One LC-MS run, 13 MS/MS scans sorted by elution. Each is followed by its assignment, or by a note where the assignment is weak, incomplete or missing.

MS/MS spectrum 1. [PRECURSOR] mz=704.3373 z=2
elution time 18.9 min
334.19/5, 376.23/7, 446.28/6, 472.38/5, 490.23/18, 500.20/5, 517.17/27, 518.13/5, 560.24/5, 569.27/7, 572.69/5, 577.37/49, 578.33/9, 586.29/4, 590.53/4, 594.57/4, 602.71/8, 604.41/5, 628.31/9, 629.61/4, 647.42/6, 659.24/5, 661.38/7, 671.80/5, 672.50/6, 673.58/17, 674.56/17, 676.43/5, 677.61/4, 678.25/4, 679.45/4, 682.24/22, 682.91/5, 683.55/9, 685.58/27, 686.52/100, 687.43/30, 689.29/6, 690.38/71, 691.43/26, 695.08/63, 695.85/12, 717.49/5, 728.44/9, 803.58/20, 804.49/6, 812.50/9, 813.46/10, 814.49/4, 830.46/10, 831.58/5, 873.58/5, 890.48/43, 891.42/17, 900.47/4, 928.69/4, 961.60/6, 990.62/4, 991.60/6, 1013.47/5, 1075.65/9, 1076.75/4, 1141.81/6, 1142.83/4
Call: AMENASILSNGGSR via the M+1 peak
Probability correct: 0.99
Modifications: none; Source protein: Proline dehydrogenase (Tb07.8P12.290, Q57U33); Protein positions: 527-540
What each peak is: 376.23 [y4], 446.28 [b4], 490.23 [y5], 500.20 [b5-NH3], 517.17 [b5], 518.13 [b5 M+1], 560.24 [y6-NH3], 577.37 [y6], 578.33 [y6 M+1], 586.29 [b6-H2O], 604.41 [b6], 672.50 [y7-H2O], 690.38 [y7], 691.43 [y7 M+1], 695.08 [precursor-H2O²⁺], 717.49 [b7], 803.58 [y8], 804.49 [y8 M+1], 812.50 [b8-H2O], 813.46 [b8-NH3], 814.49 [b8-NH3 M+1], 830.46 [b8], 831.58 [b8 M+1], 873.58 [y9-NH3], 890.48 [y9], 891.42 [y9 M+1], 900.47 [b9-NH3], 961.60 [y10], 1013.47 [b10-H2O], 1075.65 [y11], 1076.75 [y11 M+1]

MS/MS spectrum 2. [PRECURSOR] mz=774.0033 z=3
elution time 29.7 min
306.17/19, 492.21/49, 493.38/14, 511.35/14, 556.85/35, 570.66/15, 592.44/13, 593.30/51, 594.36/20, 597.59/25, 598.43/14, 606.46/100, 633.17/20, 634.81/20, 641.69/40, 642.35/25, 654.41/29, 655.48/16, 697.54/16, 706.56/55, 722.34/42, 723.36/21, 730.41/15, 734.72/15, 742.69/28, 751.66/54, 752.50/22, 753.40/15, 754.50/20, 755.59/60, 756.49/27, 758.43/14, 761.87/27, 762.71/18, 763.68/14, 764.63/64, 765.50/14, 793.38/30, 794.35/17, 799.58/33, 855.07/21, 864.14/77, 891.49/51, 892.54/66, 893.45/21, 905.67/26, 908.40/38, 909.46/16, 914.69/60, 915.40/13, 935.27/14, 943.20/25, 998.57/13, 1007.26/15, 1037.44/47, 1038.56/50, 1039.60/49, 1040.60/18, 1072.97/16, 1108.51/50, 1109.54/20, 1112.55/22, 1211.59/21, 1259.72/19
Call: SLLNHSC[Carbamidomethyl]DANVAEDAETGEMR via the M+1 peak
Probability correct: 0.99
Modifications: carbamidomethylation on C7; Source protein: SET domain-containing protein (Tb08.30K1.300, Q57TW0); Protein positions: 305-325
What each peak is: 306.17 [y2], 492.21 [y4], 493.38 [y4 M+1], 556.85 [b10²⁺], 593.30 [y5], 594.36 [y5 M+1], 606.46 [b11²⁺], 641.69 [b12²⁺], 706.56 [b13²⁺], 722.34 [y6], 723.36 [y6 M+1], 754.50 [y14²⁺], 793.38 [y7], 799.58 [b15²⁺], 855.07 [b16-H2O²⁺], 864.14 [b16²⁺], 908.40 [y8], 914.69 [b17²⁺], 943.20 [b18²⁺], 998.57 [b19-H2O²⁺ or b9], 1037.44 [y9], 1072.97 [b20²⁺], 1108.51 [y10], 1109.54 [y10 M+1], 1112.55 [b10], 1211.59 [b11]

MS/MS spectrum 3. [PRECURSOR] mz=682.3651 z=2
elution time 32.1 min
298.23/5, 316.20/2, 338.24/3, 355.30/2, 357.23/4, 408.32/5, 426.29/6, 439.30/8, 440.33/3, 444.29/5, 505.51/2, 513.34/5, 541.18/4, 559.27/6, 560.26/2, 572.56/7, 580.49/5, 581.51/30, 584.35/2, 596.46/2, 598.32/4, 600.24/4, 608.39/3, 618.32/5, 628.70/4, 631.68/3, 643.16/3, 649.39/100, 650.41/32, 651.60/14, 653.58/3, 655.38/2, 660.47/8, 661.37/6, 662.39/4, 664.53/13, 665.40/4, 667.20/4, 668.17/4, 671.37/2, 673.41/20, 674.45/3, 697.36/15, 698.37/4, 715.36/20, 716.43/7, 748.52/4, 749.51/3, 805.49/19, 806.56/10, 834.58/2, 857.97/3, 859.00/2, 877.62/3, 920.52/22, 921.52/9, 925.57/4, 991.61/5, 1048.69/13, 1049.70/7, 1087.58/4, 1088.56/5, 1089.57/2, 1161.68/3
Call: TTLGAN[Deamidated]GVPITYR
Probability correct: 0.99
Modifications: deamidation on N6; Source protein: Uncharacterized protein (Tb11.01.6620, Q381T7); Protein positions: 494-506
What each peak is: 298.23 [b3-H2O], 316.20 [b3], 338.24 [y2], 355.30 [b4-H2O], 426.29 [b5-H2O], 439.30 [y3], 440.33 [y3 M+1], 444.29 [b5], 559.27 [b6], 560.26 [b6 M+1], 581.51 [y11²⁺], 598.32 [b7-H2O], 649.39 [y5], 650.41 [y5 M+1], 673.41 [precursor-H2O²⁺], 697.36 [b8-H2O], 715.36 [b8], 716.43 [b8 M+1], 748.52 [y6], 805.49 [y7], 806.56 [y7 M+1], 920.52 [y8], 921.52 [y8 M+1], 925.57 [b10], 991.61 [y9], 1048.69 [y10], 1049.70 [y10 M+1]

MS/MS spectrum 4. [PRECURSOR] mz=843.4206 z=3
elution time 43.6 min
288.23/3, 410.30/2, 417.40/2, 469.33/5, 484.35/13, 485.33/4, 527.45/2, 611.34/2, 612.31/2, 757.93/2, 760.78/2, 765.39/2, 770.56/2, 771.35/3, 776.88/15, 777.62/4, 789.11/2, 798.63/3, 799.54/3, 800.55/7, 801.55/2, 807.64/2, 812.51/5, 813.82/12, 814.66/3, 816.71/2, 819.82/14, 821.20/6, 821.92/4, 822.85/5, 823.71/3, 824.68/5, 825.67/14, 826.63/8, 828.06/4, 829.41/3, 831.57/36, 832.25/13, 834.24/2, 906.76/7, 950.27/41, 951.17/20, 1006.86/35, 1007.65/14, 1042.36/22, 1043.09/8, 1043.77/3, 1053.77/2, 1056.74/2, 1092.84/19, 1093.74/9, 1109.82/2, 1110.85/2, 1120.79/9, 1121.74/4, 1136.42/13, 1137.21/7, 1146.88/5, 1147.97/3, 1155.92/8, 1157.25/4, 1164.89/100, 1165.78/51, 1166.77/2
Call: AQGSTAISLC[Carbamidomethyl]EQLDKLHEEELR via the M+1 peak
Probability correct: 0.70
Also possible: AQGSTAISLC[Carbamidomethyl]EQ[Deamidated]LDKLHEEELR - 0.30
Source protein: Uncharacterized protein (Tb08.28L1.130, Q57YZ6); Protein positions: 273-294
What each peak is, taking the likeliest candidate: 288.23 [y2], 611.34 [b7-H2O], 776.88 [y20³⁺], 819.82 [y21³⁺], 829.41 [b9], 906.76 [y14²⁺], 950.27 [y15²⁺], 1006.86 [y16²⁺], 1042.36 [y17²⁺], 1092.84 [y18²⁺], 1120.79 [b20²⁺], 1136.42 [y19²⁺], 1155.92 [y20-H2O²⁺ or y20-NH3²⁺], 1164.89 [y20²⁺]

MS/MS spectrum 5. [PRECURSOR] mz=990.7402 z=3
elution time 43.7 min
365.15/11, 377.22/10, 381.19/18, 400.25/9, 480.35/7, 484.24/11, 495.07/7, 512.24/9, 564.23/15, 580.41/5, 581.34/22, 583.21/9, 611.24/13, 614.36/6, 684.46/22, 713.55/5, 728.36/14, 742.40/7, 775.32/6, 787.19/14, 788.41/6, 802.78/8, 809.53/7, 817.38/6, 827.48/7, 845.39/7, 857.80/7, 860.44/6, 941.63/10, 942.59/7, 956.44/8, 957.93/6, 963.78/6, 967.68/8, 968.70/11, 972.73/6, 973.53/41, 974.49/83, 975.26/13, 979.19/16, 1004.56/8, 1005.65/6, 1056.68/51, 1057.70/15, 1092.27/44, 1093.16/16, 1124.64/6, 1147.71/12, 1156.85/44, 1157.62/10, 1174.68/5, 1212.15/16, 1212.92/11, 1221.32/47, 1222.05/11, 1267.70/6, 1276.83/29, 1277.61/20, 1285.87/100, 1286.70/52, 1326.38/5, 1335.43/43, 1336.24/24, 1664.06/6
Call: DGGAVEEEADDYDEQ[Deamidated]GDAVYVHEAEEK
Probability correct: 0.65
Also possible: DGGAVEEEADDYDEQGDAVYVHEAEEK via the M+1 peak - 0.20
Source protein: Mitochondrial RNA binding complex 1 subunit (Tb08.28A12.200, Q57WL2); Protein positions: 292-318
What each peak is, taking the likeliest candidate: 400.25 [b5], 742.40 [y6], 787.19 [b8], 802.78 [y14²⁺], 857.80 [y22³⁺], 860.44 [y15²⁺], 973.53 [b10], 1004.56 [y8], 1005.65 [y8 M+1], 1056.68 [b20-H2O²⁺ or y18²⁺], 1092.27 [y19²⁺], 1156.85 [y20²⁺], 1221.32 [y21²⁺], 1285.87 [y22²⁺], 1335.43 [y23²⁺]

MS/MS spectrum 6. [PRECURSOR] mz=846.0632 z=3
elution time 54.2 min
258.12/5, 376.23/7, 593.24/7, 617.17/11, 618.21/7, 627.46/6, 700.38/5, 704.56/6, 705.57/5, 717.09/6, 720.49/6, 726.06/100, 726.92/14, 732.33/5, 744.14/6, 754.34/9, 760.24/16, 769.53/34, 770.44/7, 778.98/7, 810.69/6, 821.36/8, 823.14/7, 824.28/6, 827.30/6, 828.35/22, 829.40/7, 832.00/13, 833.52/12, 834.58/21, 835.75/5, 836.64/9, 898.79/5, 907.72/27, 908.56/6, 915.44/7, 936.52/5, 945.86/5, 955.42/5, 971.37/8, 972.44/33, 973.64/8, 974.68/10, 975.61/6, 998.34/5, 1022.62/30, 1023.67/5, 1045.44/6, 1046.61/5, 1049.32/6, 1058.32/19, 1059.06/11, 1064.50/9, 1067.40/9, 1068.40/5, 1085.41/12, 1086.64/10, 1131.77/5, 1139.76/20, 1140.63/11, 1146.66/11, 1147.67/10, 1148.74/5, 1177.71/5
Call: AWYATEEFSPPSWHTVVGNSNR via the M+1 peak
Probability correct: 0.90
Modifications: none; Source protein: Methyltransferase domain-containing protein (Tb10.70.5080, Q38BY6); Protein positions: 288-309
What each peak is: 258.12 [b2], 376.23 [y3], 593.24 [b5], 726.06 [y13²⁺], 760.24 [y20³⁺ or y14-H2O²⁺], 769.53 [y14²⁺], 828.35 [y8-H2O], 836.64 [b14-H2O²⁺], 907.72 [y16²⁺], 972.44 [y17²⁺], 998.34 [b8], 1022.62 [y18²⁺], 1058.32 [y19²⁺], 1067.40 [b9-H2O], 1068.40 [b9-H2O M+1], 1085.41 [b9], 1139.76 [y20²⁺]

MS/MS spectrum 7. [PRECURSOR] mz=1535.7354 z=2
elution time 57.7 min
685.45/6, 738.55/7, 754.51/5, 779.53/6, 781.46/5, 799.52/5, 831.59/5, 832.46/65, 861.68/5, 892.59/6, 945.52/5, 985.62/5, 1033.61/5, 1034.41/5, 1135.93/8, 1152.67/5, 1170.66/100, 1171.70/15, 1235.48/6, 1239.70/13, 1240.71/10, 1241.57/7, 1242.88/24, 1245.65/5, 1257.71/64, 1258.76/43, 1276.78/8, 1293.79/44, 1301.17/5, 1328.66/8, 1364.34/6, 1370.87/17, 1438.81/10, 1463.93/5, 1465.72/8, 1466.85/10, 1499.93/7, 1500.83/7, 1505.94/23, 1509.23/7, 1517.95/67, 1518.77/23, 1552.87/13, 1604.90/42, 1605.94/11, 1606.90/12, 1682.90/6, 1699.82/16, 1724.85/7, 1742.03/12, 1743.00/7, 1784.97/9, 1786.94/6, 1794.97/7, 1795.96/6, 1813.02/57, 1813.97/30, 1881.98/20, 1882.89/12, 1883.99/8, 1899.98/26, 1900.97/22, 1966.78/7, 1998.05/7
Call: LTQQDVDNASGQAHSFISPQLPQMDWR via the M+1 peak
Probability correct: 0.98
Modifications: none; Source protein: Uncharacterized protein (Tb10.406.0510, Q389T7); Protein positions: 54-80
What each peak is: 685.45 [b6], 832.46 [y6], 945.52 [y7], 985.62 [b9], 1135.93 [y20²⁺], 1152.67 [y9-H2O], 1170.66 [y9], 1171.70 [y9 M+1], 1239.70 [b12-H2O or y10-H2O], 1242.88 [y22²⁺], 1257.71 [y10 or b12], 1328.66 [b13], 1364.34 [y24²⁺], 1370.87 [y11], 1465.72 [b14], 1499.93 [y12-H2O], 1517.95 [y12], 1518.77 [y12 M+1], 1552.87 [b15], 1604.90 [y13], 1605.94 [y13 M+1], 1682.90 [b16-NH3], 1699.82 [b16], 1724.85 [y14-NH3], 1742.03 [y14], 1743.00 [y14 M+1], 1784.97 [a17], 1813.02 [y15], 1813.97 [y15 M+1], 1881.98 [b18-H2O], 1882.89 [b18-H2O M+1], 1899.98 [b18], 1900.97 [b18 M+1], 1998.05 [y17]

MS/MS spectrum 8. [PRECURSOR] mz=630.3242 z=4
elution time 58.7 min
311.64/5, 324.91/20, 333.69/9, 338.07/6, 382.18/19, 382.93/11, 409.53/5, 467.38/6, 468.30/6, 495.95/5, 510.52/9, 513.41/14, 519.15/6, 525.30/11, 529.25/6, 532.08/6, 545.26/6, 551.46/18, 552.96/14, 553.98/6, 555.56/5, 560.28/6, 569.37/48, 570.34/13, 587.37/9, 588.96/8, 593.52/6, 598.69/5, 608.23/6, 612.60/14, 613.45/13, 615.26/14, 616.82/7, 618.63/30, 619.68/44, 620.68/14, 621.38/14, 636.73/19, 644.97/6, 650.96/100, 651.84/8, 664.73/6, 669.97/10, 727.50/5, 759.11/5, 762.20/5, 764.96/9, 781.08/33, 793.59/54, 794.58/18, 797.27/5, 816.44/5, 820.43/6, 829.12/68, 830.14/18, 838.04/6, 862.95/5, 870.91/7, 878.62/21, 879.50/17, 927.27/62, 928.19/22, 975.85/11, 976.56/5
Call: RPTLTPPVAGYEPGFGLDVPQLR and a calcium ion in place of two protons (+37.947 Da), position not fixed by the fragments
Probability correct: 0.90
Source protein: Uncharacterized protein (Tb10.389.1710, Q389D7); Protein positions: 126-148
What each peak is: 513.41 [y4], 551.46 [b5-H2O], 569.37 [b5], 570.34 [b5 M+1], 612.60 [y5], 618.63 [y11²⁺], 764.96 [y13²⁺], 793.59 [y14²⁺], 829.12 [y15²⁺], 878.62 [y7 or y16²⁺], 927.27 [y17²⁺], 975.85 [y18²⁺]

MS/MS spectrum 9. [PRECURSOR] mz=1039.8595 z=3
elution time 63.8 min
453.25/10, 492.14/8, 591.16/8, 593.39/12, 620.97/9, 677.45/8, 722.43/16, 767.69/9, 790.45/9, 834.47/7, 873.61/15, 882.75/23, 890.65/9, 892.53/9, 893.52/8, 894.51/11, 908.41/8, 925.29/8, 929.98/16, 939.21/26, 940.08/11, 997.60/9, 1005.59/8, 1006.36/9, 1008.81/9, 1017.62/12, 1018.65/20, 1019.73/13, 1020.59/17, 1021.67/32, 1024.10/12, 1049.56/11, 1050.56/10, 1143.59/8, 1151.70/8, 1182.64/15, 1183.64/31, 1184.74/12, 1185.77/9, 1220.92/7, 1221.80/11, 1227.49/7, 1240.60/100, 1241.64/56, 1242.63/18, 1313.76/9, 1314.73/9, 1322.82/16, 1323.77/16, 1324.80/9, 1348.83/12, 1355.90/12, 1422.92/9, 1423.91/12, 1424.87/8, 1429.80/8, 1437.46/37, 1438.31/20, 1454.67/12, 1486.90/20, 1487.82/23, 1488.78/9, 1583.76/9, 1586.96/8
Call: LRPLIEPGEDVQWETLPSYYHWYPK via the M+1 peak
Probability correct: 0.98
Modifications: none; Source protein: NADH dehydrogenase [ubiquinone] 1 alpha subcomplex assembly factor 3 (Tb11.01.1500, Q383V4); Protein positions: 451-475
What each peak is: 593.39 [b5 or y4], 620.97 [y9²⁺], 677.45 [y10²⁺], 722.43 [b6], 767.69 [b13²⁺], 873.61 [b15-H2O²⁺], 882.75 [b15²⁺], 929.98 [b16-H2O²⁺], 939.21 [b16²⁺], 1005.59 [b9], 1143.59 [y8], 1240.60 [y9], 1241.64 [y9 M+1], 1355.90 [b22²⁺], 1437.46 [b23²⁺], 1454.67 [y11], 1583.76 [y12]

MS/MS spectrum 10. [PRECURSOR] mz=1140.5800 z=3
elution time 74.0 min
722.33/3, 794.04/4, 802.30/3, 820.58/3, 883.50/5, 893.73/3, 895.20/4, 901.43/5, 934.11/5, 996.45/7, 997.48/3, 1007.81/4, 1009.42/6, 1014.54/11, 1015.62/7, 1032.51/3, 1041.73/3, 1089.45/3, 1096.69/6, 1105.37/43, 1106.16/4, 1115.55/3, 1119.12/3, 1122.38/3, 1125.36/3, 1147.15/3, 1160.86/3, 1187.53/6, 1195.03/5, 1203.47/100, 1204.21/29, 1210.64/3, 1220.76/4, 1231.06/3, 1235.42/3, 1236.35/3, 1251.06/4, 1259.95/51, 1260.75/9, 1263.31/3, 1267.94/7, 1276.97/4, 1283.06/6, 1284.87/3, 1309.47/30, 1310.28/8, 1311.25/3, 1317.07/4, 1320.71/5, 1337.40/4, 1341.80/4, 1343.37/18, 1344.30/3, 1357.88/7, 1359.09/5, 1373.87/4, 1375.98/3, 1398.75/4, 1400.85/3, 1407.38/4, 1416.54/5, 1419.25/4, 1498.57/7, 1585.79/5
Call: YTC[Carbamidomethyl]YDVVLPVPGAGVELPDNHTADLYVVTLK via the M+1 peak
Probability correct: 0.75
Also possible: YTC[Carbamidomethyl]YDVVLPVPGAGVELPDN[Deamidated]HTADLYVVTLK - 0.15
Source protein: TRUD domain-containing protein (TB927.1.1600, Q4GZ59); Protein positions: 1170-1200
What each peak is, taking the likeliest candidate: 802.30 [b6], 901.43 [b7], 1014.54 [b8], 1015.62 [b8 M+1], 1105.37 [y21²⁺], 1203.47 [y23²⁺], 1210.64 [b10], 1259.95 [y24²⁺ or y11], 1309.47 [y25²⁺], 1373.87 [y12], 1585.79 [y14]

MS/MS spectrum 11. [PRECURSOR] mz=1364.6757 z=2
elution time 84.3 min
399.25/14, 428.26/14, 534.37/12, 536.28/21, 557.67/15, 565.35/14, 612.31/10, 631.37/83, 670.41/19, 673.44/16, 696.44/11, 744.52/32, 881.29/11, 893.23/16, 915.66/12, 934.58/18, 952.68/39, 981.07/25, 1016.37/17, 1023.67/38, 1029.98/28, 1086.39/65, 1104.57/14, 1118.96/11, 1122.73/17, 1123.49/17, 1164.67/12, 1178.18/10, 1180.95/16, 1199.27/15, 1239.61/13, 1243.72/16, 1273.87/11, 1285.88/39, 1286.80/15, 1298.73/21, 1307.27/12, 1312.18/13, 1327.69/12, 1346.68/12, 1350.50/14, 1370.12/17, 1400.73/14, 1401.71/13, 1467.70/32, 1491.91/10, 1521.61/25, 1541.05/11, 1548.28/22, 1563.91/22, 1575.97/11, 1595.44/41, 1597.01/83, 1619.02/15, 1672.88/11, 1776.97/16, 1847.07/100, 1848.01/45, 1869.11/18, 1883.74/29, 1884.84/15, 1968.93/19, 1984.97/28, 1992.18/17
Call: DVVNELPNPWYDYVAHALPFPDR via the M+1 peak
Probability correct: 0.85
Also possible: DVVNELPN[Deamidated]PWYDYVAHALPFPDR - 0.05
Modifications: none; Source protein: Uncharacterized protein (Tb11.02.3180, Q385L8); Protein positions: 672-694
What each peak is, taking the likeliest candidate: 428.26 [b4], 534.37 [y4], 631.37 [y5], 670.41 [b6], 744.52 [y6], 934.58 [y8-H2O], 952.68 [y8], 981.07 [y16²⁺], 1023.67 [y9], 1086.39 [y18²⁺], 1122.73 [y10], 1164.67 [b10], 1285.88 [y11], 1286.80 [y11 M+1], 1327.69 [b11], 1400.73 [y12], 1401.71 [y12 M+1], 1563.91 [y13], 1847.07 [y15], 1848.01 [y15 M+1]

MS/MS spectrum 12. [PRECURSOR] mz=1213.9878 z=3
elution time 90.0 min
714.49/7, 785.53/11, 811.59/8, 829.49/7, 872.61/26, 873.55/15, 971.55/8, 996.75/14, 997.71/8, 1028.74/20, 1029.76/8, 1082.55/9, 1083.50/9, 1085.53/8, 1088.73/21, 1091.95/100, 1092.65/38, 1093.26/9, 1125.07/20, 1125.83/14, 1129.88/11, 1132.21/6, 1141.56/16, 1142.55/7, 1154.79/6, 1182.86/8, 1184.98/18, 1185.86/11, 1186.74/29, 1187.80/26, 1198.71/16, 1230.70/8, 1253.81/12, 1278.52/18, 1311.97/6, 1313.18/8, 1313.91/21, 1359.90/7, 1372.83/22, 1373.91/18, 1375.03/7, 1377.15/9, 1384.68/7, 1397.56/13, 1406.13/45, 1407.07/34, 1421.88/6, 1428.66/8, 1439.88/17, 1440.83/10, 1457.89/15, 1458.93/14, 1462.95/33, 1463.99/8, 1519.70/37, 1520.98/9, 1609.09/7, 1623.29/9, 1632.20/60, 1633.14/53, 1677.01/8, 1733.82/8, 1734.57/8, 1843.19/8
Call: TFQPELLGQAWSVPN[Deamidated]KPLLFWGTGVSAVQQALR
Probability correct: 0.90
Modifications: deamidation on N15; Source protein: Kinteoplast poly(A) polymerase complex 1 subunit (Tb11.01.7510, Q381K1); Protein positions: 683-715
What each peak is: 714.49 [y6], 785.53 [y7], 811.59 [b7-H2O], 829.49 [b7], 872.61 [y8], 971.55 [y9], 1028.74 [y10], 1029.76 [y10 M+1], 1085.53 [b10], 1088.73 [y30³⁺], 1091.95 [y20²⁺], 1129.88 [y11], 1141.56 [y21²⁺], 1186.74 [y12], 1187.80 [y12 M+1], 1253.81 [b11-H2O], 1278.52 [y23²⁺], 1313.91 [y24²⁺], 1372.83 [y13], 1373.91 [y13 M+1], 1384.68 [b25²⁺], 1397.56 [y26-H2O²⁺], 1406.13 [y26²⁺], 1428.66 [b26²⁺], 1439.88 [b13-H2O], 1457.89 [b13], 1458.93 [b13 M+1], 1462.95 [y27²⁺], 1519.70 [y28²⁺], 1677.01 [b31²⁺], 1733.82 [b32²⁺], 1843.19 [y17]

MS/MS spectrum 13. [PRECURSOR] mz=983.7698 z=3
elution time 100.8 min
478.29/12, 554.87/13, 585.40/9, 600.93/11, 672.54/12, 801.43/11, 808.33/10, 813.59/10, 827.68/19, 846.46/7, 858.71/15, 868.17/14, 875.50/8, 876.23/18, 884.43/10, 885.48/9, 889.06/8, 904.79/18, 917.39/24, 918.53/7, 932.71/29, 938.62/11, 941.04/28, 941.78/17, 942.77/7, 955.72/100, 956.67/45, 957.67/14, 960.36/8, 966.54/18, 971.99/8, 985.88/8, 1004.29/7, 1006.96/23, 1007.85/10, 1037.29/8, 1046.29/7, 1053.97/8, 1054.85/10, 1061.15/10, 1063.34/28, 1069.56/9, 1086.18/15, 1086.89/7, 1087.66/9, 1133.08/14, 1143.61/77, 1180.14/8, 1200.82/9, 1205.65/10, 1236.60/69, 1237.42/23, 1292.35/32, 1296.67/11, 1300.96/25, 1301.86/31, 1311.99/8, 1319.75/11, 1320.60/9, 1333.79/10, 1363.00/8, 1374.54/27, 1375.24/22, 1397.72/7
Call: not identified

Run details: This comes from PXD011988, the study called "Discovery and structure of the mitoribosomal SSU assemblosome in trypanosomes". The sample under study is from Trypanosoma brucei brucei TREU927. Affinity-purified small subunit assembly intermediate of the Trypanosoma brucei mitochondrial ribosome was analysed by LC-MS/MS to inventory mitoribosomal proteins and maturation factors. The inventory supported a cryo-EM structure. No comparison groups are designed. Experimental condition: strain: TREU927; material: affinity-purified mitoribosomal small subunit assembly intermediate. Protease: trypsin. Spectra were acquired on LTQ Orbitrap Elite. Fragment m/z values are accurate only to about 0.5.